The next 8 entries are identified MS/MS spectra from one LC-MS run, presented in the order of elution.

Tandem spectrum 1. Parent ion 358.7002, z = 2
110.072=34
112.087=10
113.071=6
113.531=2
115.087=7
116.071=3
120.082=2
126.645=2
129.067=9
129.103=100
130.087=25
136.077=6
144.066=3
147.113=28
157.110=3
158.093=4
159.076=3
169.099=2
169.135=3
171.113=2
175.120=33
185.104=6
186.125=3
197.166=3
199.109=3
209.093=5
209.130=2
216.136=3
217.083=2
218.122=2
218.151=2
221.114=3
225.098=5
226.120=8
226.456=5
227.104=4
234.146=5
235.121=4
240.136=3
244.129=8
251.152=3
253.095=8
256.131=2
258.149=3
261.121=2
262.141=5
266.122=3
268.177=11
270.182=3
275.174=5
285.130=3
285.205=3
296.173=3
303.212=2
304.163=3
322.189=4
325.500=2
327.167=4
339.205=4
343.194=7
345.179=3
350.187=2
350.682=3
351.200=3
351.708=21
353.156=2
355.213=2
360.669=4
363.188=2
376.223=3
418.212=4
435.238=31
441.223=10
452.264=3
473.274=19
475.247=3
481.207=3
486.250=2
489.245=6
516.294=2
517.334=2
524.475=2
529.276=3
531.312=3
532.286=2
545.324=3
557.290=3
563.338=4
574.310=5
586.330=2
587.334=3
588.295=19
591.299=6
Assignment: KDPTGAK 98%
Precursor mass error: -0.8 ppm
Intensity explained: 37%
Bond coverage: 6 of 6
Precursor neutral mass: 715.386 Da
Order not fixed by the main ion series: none
Fragment annotation: 129.10 y1-H2O, 130.09 y1-NH3, 147.11 y1, 216.14 a2, 218.15 y2, 226.12 b2-H2O, 227.10 b2-NH3, 244.13 b2, 256.13 internal-PTG, 258.15 y3-NH3, 275.17 y3, 327.17 internal-PTGA, 350.19 p-NH3++, 376.22 y4, 473.27 y5, 588.30 y6

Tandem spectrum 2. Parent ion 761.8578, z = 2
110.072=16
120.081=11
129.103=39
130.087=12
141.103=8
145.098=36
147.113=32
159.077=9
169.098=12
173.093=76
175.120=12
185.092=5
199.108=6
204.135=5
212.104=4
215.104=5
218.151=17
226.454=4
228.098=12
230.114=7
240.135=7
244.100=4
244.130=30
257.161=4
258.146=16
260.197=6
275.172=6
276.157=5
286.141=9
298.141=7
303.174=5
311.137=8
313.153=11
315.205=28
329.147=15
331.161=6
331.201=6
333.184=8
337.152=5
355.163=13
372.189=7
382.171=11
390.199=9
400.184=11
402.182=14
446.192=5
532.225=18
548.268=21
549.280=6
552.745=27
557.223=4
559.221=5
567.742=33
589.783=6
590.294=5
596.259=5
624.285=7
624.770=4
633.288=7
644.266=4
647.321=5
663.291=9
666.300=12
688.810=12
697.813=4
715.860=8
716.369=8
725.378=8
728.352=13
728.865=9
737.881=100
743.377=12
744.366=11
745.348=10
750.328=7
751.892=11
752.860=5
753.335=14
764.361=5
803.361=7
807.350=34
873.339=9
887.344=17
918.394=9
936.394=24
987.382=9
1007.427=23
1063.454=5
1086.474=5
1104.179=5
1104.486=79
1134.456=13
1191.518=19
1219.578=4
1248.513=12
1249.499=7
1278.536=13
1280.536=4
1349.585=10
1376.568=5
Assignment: RDQEHHMEALEK 99%
Precursor mass error: +1.1 ppm
Intensity explained: 20%
Bond coverage: 6 of 11
Precursor neutral mass: 1521.701 Da
Order not fixed by the main ion series: R1-H5, M7-E8
Fragment annotation: 110.07 imm. H, 129.10 y1-H2O, 130.09 y1-NH3, 147.11 y1, 258.15 y2-H2O, 276.16 y2, 402.18 b6++, 532.23 b8++, 559.22 b9-NH3++, 567.74 b9++, 624.29 b10++, 666.30 b5, 688.81 b11++, 752.86 p-H2O++, 753.34 p-NH3++, 803.36 b6, 1063.45 b8, 1349.59 y11-NH3

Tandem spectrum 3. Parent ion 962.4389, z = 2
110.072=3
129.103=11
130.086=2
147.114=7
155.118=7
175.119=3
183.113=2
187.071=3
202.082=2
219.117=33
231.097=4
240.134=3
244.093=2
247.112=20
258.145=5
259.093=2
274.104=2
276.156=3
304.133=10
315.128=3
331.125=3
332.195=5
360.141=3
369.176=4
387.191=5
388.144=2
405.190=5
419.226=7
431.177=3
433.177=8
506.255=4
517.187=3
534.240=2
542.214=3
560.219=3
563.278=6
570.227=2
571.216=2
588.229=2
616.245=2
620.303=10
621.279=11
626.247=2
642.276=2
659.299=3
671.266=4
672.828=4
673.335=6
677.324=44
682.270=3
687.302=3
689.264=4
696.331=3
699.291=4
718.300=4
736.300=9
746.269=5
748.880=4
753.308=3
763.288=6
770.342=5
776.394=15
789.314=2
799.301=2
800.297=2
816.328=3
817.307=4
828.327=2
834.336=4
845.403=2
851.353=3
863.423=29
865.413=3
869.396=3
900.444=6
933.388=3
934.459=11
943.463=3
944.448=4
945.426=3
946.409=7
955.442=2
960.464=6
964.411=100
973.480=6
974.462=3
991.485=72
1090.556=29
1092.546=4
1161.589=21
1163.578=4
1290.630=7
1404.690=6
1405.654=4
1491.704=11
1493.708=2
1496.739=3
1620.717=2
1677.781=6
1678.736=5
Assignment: M(ox)VGESNEAVGASVGGGSSGQK 99%
Precursor mass error: -0.4 ppm
Intensity explained: 59%
Bond coverage: 18 of 20
Precursor neutral mass: 1922.863 Da
Order not fixed by the main ion series: M1-V2, G19-Q20
Fragment annotation: 129.10 y1-H2O, 130.09 y1-NH3, 147.11 y1, 183.11 b2-CH4SO, 187.07 internal-GE, 202.08 internal-SN, 219.12 a2, 240.13 b3-CH4SO, 244.09 internal-NE, 247.11 b2, 258.15 y2-NH3, 274.10 internal-GES, 304.13 b3, 315.13 internal-NEA, 331.13 internal-ESN, 332.20 y3, 369.18 b4-CH4SO, 419.23 y4, 433.18 b4, 506.26 y5, 563.28 y6, 616.25 b6-H2O, 620.30 y7, 677.32 y8, 746.27 b7-NH3, 763.29 b7, 776.39 y9, 816.33 b8-H2O, 817.31 b8-NH3, 834.34 b8, 845.40 y10-H2O, 863.42 y10, 933.39 b9, 934.46 y11, 973.48 y12-H2O, 974.46 y12-NH3, 991.49 y12, 1090.56 y13, 1161.59 y14, 1290.63 y15, 1404.69 y16, 1491.70 y17, 1677.78 y19

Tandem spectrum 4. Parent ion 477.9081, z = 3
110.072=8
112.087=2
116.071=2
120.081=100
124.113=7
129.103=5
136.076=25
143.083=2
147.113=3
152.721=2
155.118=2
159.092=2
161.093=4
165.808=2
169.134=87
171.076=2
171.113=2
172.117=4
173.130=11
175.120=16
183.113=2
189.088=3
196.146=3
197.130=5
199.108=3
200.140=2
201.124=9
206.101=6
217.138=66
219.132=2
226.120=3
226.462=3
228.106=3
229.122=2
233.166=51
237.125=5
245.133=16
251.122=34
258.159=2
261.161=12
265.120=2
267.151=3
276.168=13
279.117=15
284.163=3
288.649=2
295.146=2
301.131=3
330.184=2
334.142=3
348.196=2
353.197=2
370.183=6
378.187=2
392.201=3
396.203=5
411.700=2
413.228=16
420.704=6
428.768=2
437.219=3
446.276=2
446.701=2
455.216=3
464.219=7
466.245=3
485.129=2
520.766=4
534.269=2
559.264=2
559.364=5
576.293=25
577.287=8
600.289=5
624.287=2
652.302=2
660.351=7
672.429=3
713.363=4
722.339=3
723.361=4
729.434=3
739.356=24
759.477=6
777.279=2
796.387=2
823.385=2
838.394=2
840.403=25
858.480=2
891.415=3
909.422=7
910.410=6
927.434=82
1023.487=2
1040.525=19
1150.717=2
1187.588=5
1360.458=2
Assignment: IMFLSTYYHTR 99%
Precursor mass error: +0.6 ppm
Intensity explained: 73%
Bond coverage: 9 of 10
Precursor neutral mass: 1430.702 Da
Order not fixed by the main ion series: I1-M2
Fragment annotation: 110.07 imm. H, 112.09 imm. R-NH3, 120.08 imm. F, 136.08 imm. Y, 161.09 internal-ST-CO, 171.08 internal-ST-H2O, 173.13 internal-LS-CO, 175.12 y1, 183.11 internal-LS-H2O, 189.09 internal-ST, 201.12 internal-LS, 217.14 a2, 233.17 internal-FL-CO, 237.13 internal-TY-CO, 245.13 b2, 251.12 internal-MF-CO, 258.16 y2-H2O, 261.16 internal-FL, 265.12 internal-TY, 276.17 y2, 279.12 internal-MF, 288.65 y4++, 301.13 internal-YH, 330.18 internal-FLS-H2O, 348.20 internal-FLS, 370.18 y5++, 392.20 b3, 396.20 y3-NH3, 411.70 y6-H2O++, 413.23 y3, 420.70 y6++, 455.22 y7-H2O++, 464.22 y7++, 520.77 y8++, 559.26 y4-NH3, 576.29 y4, 739.36 y5, 823.39 y6-NH3, 840.40 y6, 909.42 y7-H2O, 910.41 y7-NH3, 927.43 y7, 1023.49 y8-NH3, 1040.53 y8, 1187.59 y9

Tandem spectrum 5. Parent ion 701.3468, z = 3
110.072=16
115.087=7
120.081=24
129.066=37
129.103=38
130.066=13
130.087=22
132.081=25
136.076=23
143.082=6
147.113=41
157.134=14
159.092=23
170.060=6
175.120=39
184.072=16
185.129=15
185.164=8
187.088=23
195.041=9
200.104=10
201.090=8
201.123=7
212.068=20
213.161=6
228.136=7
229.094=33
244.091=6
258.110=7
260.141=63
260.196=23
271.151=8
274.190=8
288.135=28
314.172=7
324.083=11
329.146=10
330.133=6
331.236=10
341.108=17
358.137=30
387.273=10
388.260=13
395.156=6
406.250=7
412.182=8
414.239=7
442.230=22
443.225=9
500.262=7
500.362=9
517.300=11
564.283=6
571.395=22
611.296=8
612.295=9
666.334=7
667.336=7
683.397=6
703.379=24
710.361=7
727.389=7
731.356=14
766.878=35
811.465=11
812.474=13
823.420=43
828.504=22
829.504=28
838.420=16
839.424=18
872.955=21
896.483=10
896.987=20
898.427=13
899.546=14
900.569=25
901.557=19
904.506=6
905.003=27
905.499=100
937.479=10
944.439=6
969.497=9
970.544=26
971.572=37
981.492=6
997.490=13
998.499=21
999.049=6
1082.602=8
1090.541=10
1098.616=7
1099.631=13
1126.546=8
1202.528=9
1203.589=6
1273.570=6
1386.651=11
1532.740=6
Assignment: NNEVLAEEITERDEEALK 99%
Precursor mass error: +0.5 ppm
Intensity explained: 24%
Bond coverage: 9 of 17
Precursor neutral mass: 2101.019 Da
Order not fixed by the main ion series: E7-I9, T10-E15
Fragment annotation: 129.10 y1-H2O, 130.09 y1-NH3, 147.11 y1, 212.07 b2-NH3, 229.09 b2, 260.20 y2, 314.17 internal-LAE, 330.13 internal-AEE, 331.24 y3, 341.11 b3-NH3, 358.14 b3, 731.36 y12++, 766.88 y13++, 823.42 y14++, 872.96 y15++, 937.48 y16++, 1090.54 y9, 1532.74 y13

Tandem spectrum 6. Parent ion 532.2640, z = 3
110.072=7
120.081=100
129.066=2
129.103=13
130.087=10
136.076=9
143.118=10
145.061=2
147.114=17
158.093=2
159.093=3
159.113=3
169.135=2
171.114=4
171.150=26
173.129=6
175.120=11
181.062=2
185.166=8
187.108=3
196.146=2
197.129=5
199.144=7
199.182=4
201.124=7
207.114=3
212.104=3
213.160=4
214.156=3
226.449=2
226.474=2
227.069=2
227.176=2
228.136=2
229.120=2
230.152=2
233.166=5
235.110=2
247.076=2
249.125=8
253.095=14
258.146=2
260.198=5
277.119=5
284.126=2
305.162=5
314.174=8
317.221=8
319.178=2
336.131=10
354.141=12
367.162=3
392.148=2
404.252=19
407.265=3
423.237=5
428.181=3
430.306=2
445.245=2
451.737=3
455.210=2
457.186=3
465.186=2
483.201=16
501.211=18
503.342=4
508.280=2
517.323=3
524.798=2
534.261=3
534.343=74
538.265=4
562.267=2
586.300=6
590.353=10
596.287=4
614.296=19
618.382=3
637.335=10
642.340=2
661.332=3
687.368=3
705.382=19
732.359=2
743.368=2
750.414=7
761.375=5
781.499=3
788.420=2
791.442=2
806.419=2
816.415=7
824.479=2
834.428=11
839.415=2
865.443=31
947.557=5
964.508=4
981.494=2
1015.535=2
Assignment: DHTFIFEDSVSGIK 99%
Precursor mass error: +1.7 ppm
Intensity explained: 51%
Bond coverage: 11 of 13
Precursor neutral mass: 1593.770 Da
Order not fixed by the main ion series: D1-H2, S9-V10
Fragment annotation: 110.07 imm. H, 120.08 imm. F, 129.10 y1-H2O, 130.09 y1-NH3, 143.12 internal-GI-CO, 145.06 internal-SG, 147.11 y1, 159.11 y3++, 171.11 internal-GI, 187.11 internal-SV, 249.13 internal-TF, 253.10 b2, 258.15 internal-SGI, 260.20 y2, 277.12 internal-FE, 317.22 y3, 336.13 b3-H2O, 354.14 b3, 392.15 internal-FED, 404.25 y4, 483.20 b4-H2O, 501.21 b4, 586.30 a5, 590.35 y6, 596.29 b5-H2O, 614.30 b5, 687.37 y7-H2O, 705.38 y7, 816.42 y8-H2O, 834.43 y8, 981.49 y9
Looks chimeric with: VVDIVDTFR [z=2] - 175.12 y1, 199.14 b2, 314.17 b3, 423.24 y3, 538.27 y4, 637.34 y5, 750.41 y6, 865.44 y7

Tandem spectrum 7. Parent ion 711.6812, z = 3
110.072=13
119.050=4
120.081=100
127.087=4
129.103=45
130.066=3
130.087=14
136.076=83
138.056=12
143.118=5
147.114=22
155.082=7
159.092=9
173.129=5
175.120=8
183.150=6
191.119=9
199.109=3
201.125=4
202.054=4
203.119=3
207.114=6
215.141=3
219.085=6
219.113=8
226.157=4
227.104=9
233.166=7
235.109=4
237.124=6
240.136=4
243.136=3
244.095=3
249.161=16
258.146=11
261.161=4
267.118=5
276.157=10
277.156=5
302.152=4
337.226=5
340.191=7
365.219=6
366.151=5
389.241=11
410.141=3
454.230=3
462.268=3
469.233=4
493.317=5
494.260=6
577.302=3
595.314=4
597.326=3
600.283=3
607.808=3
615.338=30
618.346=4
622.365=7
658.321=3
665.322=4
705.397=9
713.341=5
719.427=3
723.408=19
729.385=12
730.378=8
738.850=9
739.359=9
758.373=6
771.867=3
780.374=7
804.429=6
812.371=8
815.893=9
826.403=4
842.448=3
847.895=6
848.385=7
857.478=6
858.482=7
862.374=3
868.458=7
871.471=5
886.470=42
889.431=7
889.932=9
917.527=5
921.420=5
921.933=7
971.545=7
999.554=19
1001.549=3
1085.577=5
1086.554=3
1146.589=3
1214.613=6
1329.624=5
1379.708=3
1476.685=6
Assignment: IYSFNEGNYQLWDDKLK 90%
Precursor mass error: +0.1 ppm
Intensity explained: 35%
Bond coverage: 6 of 16
Precursor neutral mass: 2132.022 Da
Order not fixed by the main ion series: I1-Y2, S3-E6, G7-Q10, D13-L16
Fragment annotation: 120.08 imm. F, 129.10 y1-H2O, 130.09 y1-NH3, 136.08 imm. Y, 147.11 y1, 159.09 imm. W, 249.16 a2, 277.16 b2, 618.35 y5, 804.43 y6, 917.53 y7, 1329.62 b11, 1379.71 y11

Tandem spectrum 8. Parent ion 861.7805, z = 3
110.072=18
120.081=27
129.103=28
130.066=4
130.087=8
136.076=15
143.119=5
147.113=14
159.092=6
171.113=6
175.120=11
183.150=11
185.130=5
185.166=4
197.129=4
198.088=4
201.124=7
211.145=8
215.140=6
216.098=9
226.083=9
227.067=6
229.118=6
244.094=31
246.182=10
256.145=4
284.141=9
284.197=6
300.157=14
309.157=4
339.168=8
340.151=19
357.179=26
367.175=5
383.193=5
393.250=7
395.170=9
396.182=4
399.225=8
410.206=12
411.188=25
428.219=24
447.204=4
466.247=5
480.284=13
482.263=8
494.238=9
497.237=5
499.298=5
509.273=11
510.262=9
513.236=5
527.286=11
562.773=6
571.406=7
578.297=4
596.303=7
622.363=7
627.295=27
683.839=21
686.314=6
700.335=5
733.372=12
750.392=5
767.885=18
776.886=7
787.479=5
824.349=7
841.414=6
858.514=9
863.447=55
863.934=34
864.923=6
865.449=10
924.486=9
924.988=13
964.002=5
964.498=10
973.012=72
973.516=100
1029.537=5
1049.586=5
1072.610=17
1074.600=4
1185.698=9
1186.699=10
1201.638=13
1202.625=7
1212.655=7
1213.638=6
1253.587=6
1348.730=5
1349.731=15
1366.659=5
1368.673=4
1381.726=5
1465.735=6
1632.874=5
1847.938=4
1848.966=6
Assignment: AADHVNTDKPWYIVDATDLILGR 90%; or QDLGVVPPNSTVYYEVELVSFVK as its M+1 isotope 5%
Precursor mass error: +2.6 ppm
Intensity explained: 21%
Bond coverage: 10 of 22
Precursor neutral mass: 2582.320 Da
Order not fixed by the main ion series: A1-H4, N6-D8, K9-W11, T17-G22
Fragment annotation for the leading candidate: 110.07 imm. H, 136.08 imm. Y, 159.09 imm. W, 175.12 y1, 198.09 b4++, 367.18 a4, 395.17 b4, 466.25 a5, 494.24 b5, 787.48 y7, 824.35 b8, 858.51 y8, 973.52 y9, 1072.61 y10, 1185.70 y11, 1186.70 y11 isotope, 1348.73 y12
Looks chimeric with: QDLAVIPPNSTVHYEVELVSFVK [z=3] - 147.11 y1, 244.09 b2, 246.18 y2, 357.18 b3, 393.25 y3, 428.22 b4, 480.28 y4, 527.29 b5, 1049.59 y9, 1212.66 y10

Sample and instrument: Protease for the digest: trypsin. Fragmentation: HCD.